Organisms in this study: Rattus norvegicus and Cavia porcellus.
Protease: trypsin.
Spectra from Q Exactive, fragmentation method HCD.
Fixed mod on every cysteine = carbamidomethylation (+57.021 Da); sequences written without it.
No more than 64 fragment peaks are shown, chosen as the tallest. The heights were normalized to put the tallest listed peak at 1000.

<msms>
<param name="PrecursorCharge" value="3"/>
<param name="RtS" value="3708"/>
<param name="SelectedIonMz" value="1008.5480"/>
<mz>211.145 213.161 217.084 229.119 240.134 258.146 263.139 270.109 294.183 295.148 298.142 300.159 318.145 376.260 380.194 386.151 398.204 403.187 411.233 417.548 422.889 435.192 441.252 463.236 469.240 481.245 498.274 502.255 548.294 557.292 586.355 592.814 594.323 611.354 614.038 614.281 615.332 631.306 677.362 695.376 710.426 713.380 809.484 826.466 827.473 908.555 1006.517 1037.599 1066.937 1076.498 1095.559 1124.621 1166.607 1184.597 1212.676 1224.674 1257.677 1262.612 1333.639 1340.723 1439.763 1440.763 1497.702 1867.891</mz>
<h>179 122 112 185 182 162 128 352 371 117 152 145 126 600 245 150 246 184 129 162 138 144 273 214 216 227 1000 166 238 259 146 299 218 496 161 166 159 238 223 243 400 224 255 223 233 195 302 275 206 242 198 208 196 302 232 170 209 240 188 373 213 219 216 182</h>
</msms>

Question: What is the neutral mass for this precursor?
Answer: 3022.622 Da, the result of (m/z minus 1.00728) times 3.

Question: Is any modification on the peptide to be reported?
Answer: The answer is no.

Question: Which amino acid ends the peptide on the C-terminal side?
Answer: The residue is lysine (K).

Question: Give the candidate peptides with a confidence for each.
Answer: TGPAATTLLDTAAAESLVESSEVVVIGFFK, 90%

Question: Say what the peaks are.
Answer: internal LV = 213.161 | internal DT = 217.084 | internal LD = 229.119 | internal PAA = 240.134 | y2 = 294.183 | b5-H2O = 380.194 | b5 = 398.204 | y3 = 441.252 | b6-H2O = 481.245 | y4 = 498.274 | y5-NH3 = 594.323 | y5 = 611.354 | b8-H2O = 695.376 | y6 = 710.426 | b8 = 713.380 | y7 = 809.484 | b9 = 826.466 | b9 M+1 = 827.473 | y8 = 908.555 | y9 = 1037.599 | b12-H2O = 1095.559 | y10 = 1124.621 | b13-H2O = 1166.607 | b13 = 1184.597 | y12 = 1340.723 | y13 = 1439.763 | y13 M+1 = 1440.763

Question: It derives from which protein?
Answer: Protein disulfide-isomerase (P4HB, H0VL04, Cavia porcellus), residues 135 to 164.

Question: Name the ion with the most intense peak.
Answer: The ion y4 accounts for m/z 498.274: the last 4 residues (GFFK), charge 1+.

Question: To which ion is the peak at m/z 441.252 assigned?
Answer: That peak, m/z 441.252, is y3: the last 3 residues (FFK), charge 1+.

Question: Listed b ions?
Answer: b5, b8, b9 and b13.